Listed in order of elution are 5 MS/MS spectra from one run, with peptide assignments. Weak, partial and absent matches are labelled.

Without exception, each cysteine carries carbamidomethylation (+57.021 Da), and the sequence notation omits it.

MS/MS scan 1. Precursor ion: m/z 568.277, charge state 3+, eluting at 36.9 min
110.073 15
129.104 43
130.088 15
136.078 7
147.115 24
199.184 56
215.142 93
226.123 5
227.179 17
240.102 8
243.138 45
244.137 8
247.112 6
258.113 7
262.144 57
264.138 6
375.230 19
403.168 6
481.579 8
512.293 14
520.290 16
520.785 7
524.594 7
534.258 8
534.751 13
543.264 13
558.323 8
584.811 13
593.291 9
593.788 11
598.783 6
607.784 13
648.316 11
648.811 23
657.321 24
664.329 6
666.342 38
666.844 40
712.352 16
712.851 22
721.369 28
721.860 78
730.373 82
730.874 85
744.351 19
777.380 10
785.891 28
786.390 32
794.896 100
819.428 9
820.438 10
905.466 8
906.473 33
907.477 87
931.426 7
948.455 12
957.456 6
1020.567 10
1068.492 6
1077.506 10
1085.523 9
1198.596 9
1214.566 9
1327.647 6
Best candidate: IEQYELREEHIDK with an M+1 precursor - strong
PTMs: none; Theoretical neutral mass: 1700.8370 Da; Matched intensity: 64%; Bonds covered: 9 of 12; Residues the ladder does not order: L6-E9
Ions assigned: 794.90 is y12(2+), 215.14 is a2, 730.87 is y11(2+) isotope, 730.37 is y11(2+), 721.86 is y11-NH3(2+), 262.14 is y2, 243.14 is b2, 129.10 is y1-H2O, 666.84 is y10(2+) isotope, 666.34 is y10(2+), 786.39 is y12-NH3(2+), 721.37 is y11-H2O(2+), 785.89 is y12-H2O(2+), 147.12 is y1, 712.85 is b11-NH3(2+) isotope, 375.23 is y3, 712.35 is b11-NH3(2+), 520.29 is y8(2+), 130.09 is y1-NH3, 110.07 is immonium H, 512.29 is y4, 584.81 is y9(2+), 240.10 is internal-EQ-H2O, 258.11 is internal-EQ, 136.08 is immonium Y, 664.33 is b10(2+), 1327.65 is b10

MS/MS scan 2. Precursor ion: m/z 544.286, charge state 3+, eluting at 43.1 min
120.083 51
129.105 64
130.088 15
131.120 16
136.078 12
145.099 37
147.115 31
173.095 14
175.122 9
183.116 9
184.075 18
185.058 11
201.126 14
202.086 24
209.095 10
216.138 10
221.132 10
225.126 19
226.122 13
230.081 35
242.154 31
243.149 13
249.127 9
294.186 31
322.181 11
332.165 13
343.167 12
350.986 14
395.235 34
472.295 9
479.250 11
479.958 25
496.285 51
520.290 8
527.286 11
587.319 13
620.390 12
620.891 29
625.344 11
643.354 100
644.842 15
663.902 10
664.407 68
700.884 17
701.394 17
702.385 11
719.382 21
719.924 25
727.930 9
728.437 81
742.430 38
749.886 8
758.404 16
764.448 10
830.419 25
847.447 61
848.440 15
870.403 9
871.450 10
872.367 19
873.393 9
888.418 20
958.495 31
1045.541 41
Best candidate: [+42.0106]-NTLSKSSEVFTTFK - very strong
PTMs: acetylation on the N-terminus; Theoretical neutral mass: 1629.8250 Da; Matched intensity: 36%; Bonds covered: 9 of 13; Residues the ladder does not order: N1-S4, S7-E8
Ions assigned: 643.35 is y5, 129.11 is y1-H2O, 496.29 is y4, 120.08 is immonium F, 1045.54 is y9, 742.43 is y6, 395.24 is y3, 958.50 is y8, 294.19 is y2, 147.12 is y1, 130.09 is y1-NH3, 587.32 is y10(2+), 479.25 is y4-NH3, 322.18 is y5(2+), 625.34 is y5-H2O

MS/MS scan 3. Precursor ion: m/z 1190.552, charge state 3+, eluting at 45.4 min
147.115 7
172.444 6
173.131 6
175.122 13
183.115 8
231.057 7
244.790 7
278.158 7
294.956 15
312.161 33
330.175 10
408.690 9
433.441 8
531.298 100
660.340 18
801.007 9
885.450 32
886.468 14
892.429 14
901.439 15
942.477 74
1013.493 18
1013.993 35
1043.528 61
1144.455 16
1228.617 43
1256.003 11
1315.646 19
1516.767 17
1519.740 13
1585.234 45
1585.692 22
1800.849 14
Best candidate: QAPSSPRVTEAPCYPGAPSTEASGQTGPQEPTSAR - strong
PTMs: only the fixed ones; Theoretical neutral mass: 3568.6489 Da; Matched intensity: 67%; Bonds covered: 10 of 34; Residues the ladder does not order: Q1-Y14, P15-A17, P18-A22, G24-Q25, P28-Q29, P31-A34
Ions assigned: 531.30 is y5, 942.48 is y9, 1043.53 is y10, 1585.23 is y31-NH3(2+), 1228.62 is y12, 1013.99 is y21(2+) isotope, 885.45 is y8, 1315.65 is y13, 660.34 is y6, 1013.49 is y21(2+), 892.43 is y18-NH3(2+), 1800.85 is y18, 175.12 is y1

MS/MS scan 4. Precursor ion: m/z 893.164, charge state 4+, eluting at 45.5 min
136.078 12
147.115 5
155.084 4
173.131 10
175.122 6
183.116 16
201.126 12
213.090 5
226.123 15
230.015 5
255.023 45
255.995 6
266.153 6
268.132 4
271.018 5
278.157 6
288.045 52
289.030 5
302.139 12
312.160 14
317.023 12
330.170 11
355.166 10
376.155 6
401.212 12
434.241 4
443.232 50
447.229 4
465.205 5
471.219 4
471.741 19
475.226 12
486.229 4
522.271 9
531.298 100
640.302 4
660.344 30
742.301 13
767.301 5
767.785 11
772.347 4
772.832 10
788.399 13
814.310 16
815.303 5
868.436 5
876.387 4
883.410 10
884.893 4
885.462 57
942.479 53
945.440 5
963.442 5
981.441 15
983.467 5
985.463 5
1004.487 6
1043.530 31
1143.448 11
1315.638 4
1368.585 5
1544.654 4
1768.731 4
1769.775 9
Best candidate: QAPSSPRVTEAPCYPGAPSTEASGQTGPQEPTSAR - strong
PTMs: only the fixed ones; Theoretical neutral mass: 3568.6489 Da; Matched intensity: 57%; Bonds covered: 10 of 34; Residues the ladder does not order: Q1-S5, P6-A22, S23-Q25, T32-A34
Ions assigned: 531.30 is y5, 885.46 is y8, 942.48 is y9, 443.23 is y8(2+), 1043.53 is y10, 660.34 is y6, 471.74 is y9(2+), 226.12 is internal-PGA, 312.16 is internal-VTE-H2O, 788.40 is y7, 302.14 is internal-TEA, 401.21 is internal-VTEA, 136.08 is immonium Y, 330.17 is internal-VTE, 355.17 is internal-PQE, 522.27 is y10(2+), 266.15 is y5(2+), 175.12 is y1, 1004.49 is y21-H2O(2+), 868.44 is y8-NH3, 434.24 is y4, 1315.64 is y13, 486.23 is internal-PSTEA, 471.22 is b5, 640.30 is internal-PQEPTS

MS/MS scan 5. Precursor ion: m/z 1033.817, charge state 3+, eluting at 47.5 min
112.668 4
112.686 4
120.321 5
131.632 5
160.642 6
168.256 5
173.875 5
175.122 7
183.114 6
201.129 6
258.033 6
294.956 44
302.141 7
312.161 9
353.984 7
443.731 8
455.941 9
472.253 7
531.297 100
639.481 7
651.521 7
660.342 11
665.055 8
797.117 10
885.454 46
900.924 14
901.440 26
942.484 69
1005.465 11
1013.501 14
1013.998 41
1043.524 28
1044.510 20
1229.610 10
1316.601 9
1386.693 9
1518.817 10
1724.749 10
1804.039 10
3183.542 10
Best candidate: PRVTEAPCYPGAPSTEASGQTGPQEPTSAR - weak
Ions assigned: 531.30 is y5, 942.48 is y9, 885.45 is y8, 1043.52 is y10, 900.92 is y18(2+), 1013.50 is y21(2+), 660.34 is y6, 1386.69 is y14, 175.12 is y1, 302.14 is internal-TEA

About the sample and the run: Origin (species): Homo sapiens. The data were collected using HCD fragmentation.